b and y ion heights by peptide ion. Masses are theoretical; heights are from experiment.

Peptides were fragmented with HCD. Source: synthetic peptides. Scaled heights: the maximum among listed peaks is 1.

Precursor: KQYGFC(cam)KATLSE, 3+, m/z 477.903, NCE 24
148.060 (1.000)[y1] 235.092 (0.650)[y2]
257.161 (0.040)[b2] 348.177 (0.020)[y3]
420.224 (0.090)[b3] 477.246 (0.100)[b4]
478.231 (0.330)[y8++] 492.242 (0.050)[b8++]
520.261 (0.010)[y5] 542.766 (0.210)[b9++]
599.308 (0.600)[b10++] 624.314 (0.160)[b5]
642.824 (0.340)[b11++] 648.356 (0.050)[y6]
784.345 (0.090)[b6] 808.387 (0.040)[y7]
912.440 (0.020)[b7] 983.477 (0.020)[b8]

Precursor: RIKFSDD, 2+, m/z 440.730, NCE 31
134.045 (0.520)[y1] 249.072 (0.700)[y2]
270.192 (0.410)[b2] 273.182 (0.210)[b4++]
316.698 (0.480)[b5++] 336.104 (0.150)[y3]
374.211 (1.000)[b6++] 398.287 (0.910)[b3]
483.172 (0.080)[y4] 545.356 (0.560)[b4]
611.267 (0.160)[y5] 632.388 (0.460)[b5]
747.415 (0.240)[b6]

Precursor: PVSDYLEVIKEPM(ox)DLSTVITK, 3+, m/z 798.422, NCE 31
147.113 (0.230)[y1] 197.128 (1.000)[b2]
248.160 (0.620)[y2] 284.160 (0.360)[b3]
361.245 (0.340)[y3] 399.187 (0.550)[b4]
460.313 (0.080)[y4] 512.273 (0.030)[y9++]
560.800 (0.590)[y10++] 562.251 (0.280)[b5]
637.337 (0.180)[b11++] 648.393 (0.200)[y6]
675.335 (0.210)[b6] 689.368 (0.220)[y12++]
745.910 (0.200)[y13++] 759.381 (0.030)[b13++]
761.477 (0.180)[y7] 795.445 (0.210)[y14++]
804.377 (0.390)[b7] 816.895 (0.070)[b14++]
859.966 (0.220)[y15++] 873.437 (0.090)[b15++]
876.504 (0.150)[y8] 903.446 (0.340)[b8]
916.508 (0.210)[y16++] 998.040 (0.180)[y17++]
1016.530 (0.140)[b9] 1023.539 (0.090)[y9]
1055.553 (0.090)[y18++] 1099.069 (0.720)[y19++]
1120.592 (0.730)[y10] 1144.625 (0.020)[b10]
1148.603 (0.150)[y20++] 1249.634 (0.250)[y11]
1273.667 (0.100)[b11] 1377.729 (0.160)[y12]
1490.813 (0.070)[y13]

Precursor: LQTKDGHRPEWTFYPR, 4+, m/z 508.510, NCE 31
136.589 (0.020)[y2++] 175.119 (0.230)[y1]
218.121 (0.040)[y3++] 242.150 (0.190)[b2]
272.172 (0.560)[y2] 291.655 (0.020)[y4++]
343.198 (0.030)[b3] 435.235 (0.710)[y3]
450.230 (0.060)[b11+++] 471.293 (0.050)[b4]
482.574 (0.070)[y11+++] 483.913 (0.040)[b12+++]
548.267 (0.040)[y8++] 563.615 (0.060)[y13+++]
581.802 (0.270)[b10++] 582.303 (1.000)[y4]
586.320 (0.070)[b5] 597.297 (0.370)[y14+++]
619.641 (0.040)[b15+++] 626.317 (0.090)[y9++]
639.983 (0.060)[y15+++] 674.841 (0.270)[b11++]
683.351 (0.250)[y5] 694.847 (0.070)[y10++]
723.357 (0.280)[y11++] 725.365 (0.320)[b12++]
780.871 (0.360)[y12++] 798.900 (0.110)[b13++]
844.918 (0.070)[y13++] 869.430 (0.040)[y6]
936.501 (0.030)[b8] 1095.526 (0.030)[y8]

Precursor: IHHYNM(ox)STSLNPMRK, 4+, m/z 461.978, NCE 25
147.113 (0.110)[y1] 251.150 (0.170)[b2]
266.157 (0.410)[y4++] 303.214 (0.030)[y2]
323.179 (0.110)[y5++] 333.161 (0.180)[b5++]
388.209 (0.170)[b3] 406.679 (0.180)[b6++]
423.237 (0.070)[y7++] 434.254 (0.110)[y3]
450.195 (0.040)[b7++] 473.761 (0.130)[y8++]
500.719 (0.090)[b8++] 517.277 (0.300)[y9++]
531.307 (1.000)[y4] 532.254 (0.080)[y13+++]
544.235 (0.330)[b9++] 551.273 (0.050)[b4]
577.940 (0.360)[y14+++] 590.794 (0.100)[y10++]
600.777 (0.080)[b10++] 645.350 (0.210)[y5]
647.816 (0.030)[y11++] 657.798 (0.090)[b11++]
665.315 (0.100)[b5] 729.347 (0.040)[y12++]
758.434 (0.040)[y6] 845.466 (0.050)[y7]
1087.463 (0.040)[b9]

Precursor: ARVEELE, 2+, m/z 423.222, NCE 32
148.060 (0.410)[y1] 228.146 (0.050)[b2]
261.145 (0.060)[y2] 387.703 (0.030)[y6++]
456.257 (0.220)[b4] 585.299 (1.000)[b5]
698.383 (0.180)[b6]

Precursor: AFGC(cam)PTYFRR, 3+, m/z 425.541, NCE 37
175.119 (0.710)[y1] 219.113 (0.170)[b2]
276.134 (0.020)[b3] 321.180 (0.050)[y4++]
331.220 (0.030)[y2] 371.703 (0.060)[y5++]
420.230 (1.000)[y6++] 478.288 (0.060)[y3]
500.245 (0.220)[y7++] 528.756 (0.940)[y8++]
602.290 (0.150)[y9++] 641.352 (0.080)[y4]
742.399 (0.100)[y5] 839.452 (0.250)[y6]

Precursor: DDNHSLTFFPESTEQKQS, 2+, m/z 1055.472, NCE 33
234.108 (0.270)[y2] 362.203 (0.600)[y3]
482.163 (0.740)[b4] 490.262 (0.160)[y4]
569.195 (1.000)[b5] 619.305 (0.110)[y5]
682.279 (0.550)[b6] 783.327 (0.610)[b7]
807.384 (0.120)[y7] 930.395 (0.620)[b8]
1002.950 (0.150)[b17++] 1033.480 (0.910)[y9]
1077.464 (0.940)[b9] 1180.548 (0.340)[y10]
1428.664 (0.100)[y12]